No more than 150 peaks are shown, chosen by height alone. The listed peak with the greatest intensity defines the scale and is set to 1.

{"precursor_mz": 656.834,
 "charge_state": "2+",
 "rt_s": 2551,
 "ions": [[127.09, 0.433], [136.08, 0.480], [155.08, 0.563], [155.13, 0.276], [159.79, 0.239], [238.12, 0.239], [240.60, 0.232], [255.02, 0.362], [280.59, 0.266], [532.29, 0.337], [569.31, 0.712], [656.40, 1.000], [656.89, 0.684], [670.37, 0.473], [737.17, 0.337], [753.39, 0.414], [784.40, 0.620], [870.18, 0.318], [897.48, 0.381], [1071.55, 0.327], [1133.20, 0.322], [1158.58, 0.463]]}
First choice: GPSSSLNTPGSFR[Label:13C(6)] (0.99)
Formula: C49[13C]6H87N17O20 | Intensity explained: 37% | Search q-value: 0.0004 | Neutral mass: 1311.653 Da
Fragment assignments: 569.31 (y5); 784.40 (y7); 155.08 (b2); 1158.58 (y11); 127.09 (a2); 897.48 (y8); 1071.55 (y10)

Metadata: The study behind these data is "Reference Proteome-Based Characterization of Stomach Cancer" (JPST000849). The material is from Homo sapiens. Experimental condition: strain: SNU-1; material: cells; health: stomach cancer; fraction: fraction 7. Peptides were generated by digestion with trypsin. Instrument: Q Exactive (fragmentation by HCD).